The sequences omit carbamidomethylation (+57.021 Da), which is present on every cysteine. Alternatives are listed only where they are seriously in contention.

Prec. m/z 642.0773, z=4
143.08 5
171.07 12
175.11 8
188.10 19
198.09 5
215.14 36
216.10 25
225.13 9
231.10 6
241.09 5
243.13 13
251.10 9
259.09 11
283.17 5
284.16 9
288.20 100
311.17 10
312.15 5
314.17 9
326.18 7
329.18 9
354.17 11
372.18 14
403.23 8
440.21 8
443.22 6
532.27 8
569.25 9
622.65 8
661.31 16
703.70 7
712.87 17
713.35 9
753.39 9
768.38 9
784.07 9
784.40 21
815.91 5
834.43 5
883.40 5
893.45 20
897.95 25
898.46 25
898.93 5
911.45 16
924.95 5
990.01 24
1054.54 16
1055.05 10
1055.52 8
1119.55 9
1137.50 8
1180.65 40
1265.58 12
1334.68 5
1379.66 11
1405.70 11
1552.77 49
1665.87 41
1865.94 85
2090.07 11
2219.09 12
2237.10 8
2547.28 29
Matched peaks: 288.20 -> y2 +LR; 403.23 -> y3 +D; 532.27 -> y4 +E; 661.31 -> y5 +E; 911.45 -> y7 +HL; 1180.65 -> y9 +IR; 712.87 -> y11(2+) +ED; 1552.77 -> y12 +Q; 1665.87 -> y13 +L; 897.95 -> y14(2+) +E; 1865.94 -> y15 +A; 622.65 -> y15(3+); 990.01 -> y16(2+) +I; 1054.54 -> y17(2+) +E; 2237.10 -> y18 +E; 784.07 -> y19(3+) +L; 216.10 -> b2 +NT; 329.18 -> b3 +L; 893.45 -> y7-H2O; 768.38 -> y12-NH3(2+); 924.95 -> y15-NH3(2+); 2090.07 -> y17-H2O; 2219.09 -> y18-H2O; 198.09 -> b2-H2O; 311.17 -> b3-H2O; 312.15 -> b3-NH3; 440.21 -> b4-H2O; 569.25 -> b5-H2O; 753.39 -> b7-H2O; 883.40 -> b8-NH3; 188.10 -> a2; 231.10 -> internal EE-CO; 243.13 -> internal LE; 259.09 -> internal EE; 354.17 -> internal LEE-H2O; 372.18 -> internal LEE; 784.40 -> y19(3+) isotope
First choice: NTLEEIAELQEDIRHLEEDLR
Assignment confidence: very strong, 99%
Runners-up: nothing close
Chemical formula: C108H177N31O41 | Theoretical neutral mass: 2564.2718 Da | Intensity explained: 72% | Bond coverage: 15 of 20 | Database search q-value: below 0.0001 | Protein match: Tektin (TEKT2, F1SV60) | Taxon: Sus scrofa | Observed mass: 2564.280 Da | Residues whose order the peaks leave open: N1-T2, E11-D12, I13-R14, H15-L16, L20-R21

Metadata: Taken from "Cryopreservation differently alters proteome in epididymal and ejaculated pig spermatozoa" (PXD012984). Biological source: Sus scrofa domesticus. Sample conditions: material: spermatozoa. Proteins were proteolysed with trypsin. Data were collected on TripleTOF 5600.